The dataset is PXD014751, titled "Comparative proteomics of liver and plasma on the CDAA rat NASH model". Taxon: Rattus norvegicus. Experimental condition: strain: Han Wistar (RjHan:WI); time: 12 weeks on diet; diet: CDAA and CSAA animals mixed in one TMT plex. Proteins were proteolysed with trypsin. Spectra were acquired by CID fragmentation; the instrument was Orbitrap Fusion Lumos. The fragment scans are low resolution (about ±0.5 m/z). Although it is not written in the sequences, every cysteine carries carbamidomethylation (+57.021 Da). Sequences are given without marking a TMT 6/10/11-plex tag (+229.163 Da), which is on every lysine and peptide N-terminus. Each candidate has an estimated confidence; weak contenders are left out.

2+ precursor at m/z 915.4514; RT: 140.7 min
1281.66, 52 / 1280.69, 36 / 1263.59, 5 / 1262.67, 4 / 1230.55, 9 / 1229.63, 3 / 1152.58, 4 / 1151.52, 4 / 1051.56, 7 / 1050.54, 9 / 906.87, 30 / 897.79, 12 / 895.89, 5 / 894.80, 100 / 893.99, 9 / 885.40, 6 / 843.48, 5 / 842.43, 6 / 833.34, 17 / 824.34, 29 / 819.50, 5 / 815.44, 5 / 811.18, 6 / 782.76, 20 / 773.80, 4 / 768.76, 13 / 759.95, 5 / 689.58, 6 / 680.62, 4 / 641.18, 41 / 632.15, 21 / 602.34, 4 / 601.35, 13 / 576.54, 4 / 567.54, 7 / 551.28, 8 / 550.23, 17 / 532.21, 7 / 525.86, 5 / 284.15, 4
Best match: AAGTAPSGAHTEPWTF, probability 99%
Modifications: only the fixed ones | From protein: Iodotyrosine deiodinase 1 (Iyd, Q5BK17) | Residues: 118-133 | Species: Rattus norvegicus | Precursor neutral mass: 1828.888 Da | Order not fixed by the main ion series: A1-A5, P6-G8, A9-H10, P13-F16
Peak assignments: 641.18 (b12++), 1280.69 (b12), 824.34 (b8-H2O), 550.23 (y4), 601.35 (b5), 1050.54 (b10), 551.28 (y4 isotope), 532.21 (y4-H2O), 1051.56 (b10 isotope), 842.43 (b8), 885.40 (a9), 1263.59 (b12-NH3), 525.86 (b10++), 1262.67 (b12-H2O), 1151.52 (b11), 602.34 (b5 isotope), 1229.63 (y11)